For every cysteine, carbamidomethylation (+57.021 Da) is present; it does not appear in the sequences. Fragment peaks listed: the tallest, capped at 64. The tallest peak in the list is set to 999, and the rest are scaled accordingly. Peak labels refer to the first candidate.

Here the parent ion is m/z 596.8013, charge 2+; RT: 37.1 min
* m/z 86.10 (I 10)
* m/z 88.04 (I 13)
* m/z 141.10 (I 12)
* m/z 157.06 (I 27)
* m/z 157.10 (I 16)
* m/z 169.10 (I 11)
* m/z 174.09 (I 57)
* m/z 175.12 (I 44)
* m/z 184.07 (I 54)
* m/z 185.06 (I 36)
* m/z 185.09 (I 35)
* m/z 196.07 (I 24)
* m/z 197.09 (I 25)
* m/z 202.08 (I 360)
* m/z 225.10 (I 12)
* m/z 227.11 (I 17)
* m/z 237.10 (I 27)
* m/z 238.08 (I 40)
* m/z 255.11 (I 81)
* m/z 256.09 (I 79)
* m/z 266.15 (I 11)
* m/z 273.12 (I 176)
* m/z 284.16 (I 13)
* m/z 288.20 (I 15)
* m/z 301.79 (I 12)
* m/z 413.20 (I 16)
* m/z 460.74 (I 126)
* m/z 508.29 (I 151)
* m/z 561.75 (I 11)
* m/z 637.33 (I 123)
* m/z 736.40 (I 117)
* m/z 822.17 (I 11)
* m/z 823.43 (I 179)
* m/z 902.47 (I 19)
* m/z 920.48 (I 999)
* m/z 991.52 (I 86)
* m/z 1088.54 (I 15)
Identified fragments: {"175.12": "y1 +R", "288.20": "y2 +L", "508.29": "y4 +GY", "637.33": "y5 +E", "736.40": "y6 +V", "823.43": "y7 +S", "920.48": "y8 +P", "460.74": "y8++", "991.52": "y9 +A", "202.08": "b2 +NS", "273.12": "b3 +A", "902.47": "y8-H2O", "184.07": "b2-H2O", "185.06": "b2-NH3", "255.11": "b3-H2O", "256.09": "b3-NH3", "174.09": "a2", "141.10": "internal-AP-CO", "157.10": "internal-PS-CO", "169.10": "internal-AP", "185.09": "internal-PS", "266.15": "internal-PSV-H2O", "284.16": "internal-PSV", "413.20": "internal-PSVE", "86.10": "imm(L/I)"}
Leading candidate: NSAPSVEGYLR
Assignment confidence: secure, 99%
Other possibilities: -
Modified residues: none
Formula: C51H81N15O18
Monoisotopic mass: 1191.5884 Da
Error: -0.3 ppm
Explained intensity: 92%
Bonds covered: 8 of 10
From protein: Glutathione S-transferase (SMACR_07466, A0A8S8ZD03)
Protein positions: 192-202
Taxon: Sordaria macrospora
Order taken from the database: N1-S2, G8-Y9

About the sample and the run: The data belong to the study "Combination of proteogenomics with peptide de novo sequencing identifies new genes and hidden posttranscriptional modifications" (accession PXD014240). Biological source: Sordaria macrospora. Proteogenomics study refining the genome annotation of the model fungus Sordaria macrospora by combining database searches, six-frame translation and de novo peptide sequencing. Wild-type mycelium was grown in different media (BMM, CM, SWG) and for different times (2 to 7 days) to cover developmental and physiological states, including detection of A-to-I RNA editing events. Sample details: strain: R19027 (wild type); genotype: wild type; genome: PRJNA391581; material: mycelium; time: 7 days; medium: BMM liquid medium; method: trypsin digestion, pH 8. The peptides come from proteins digested with trypsin.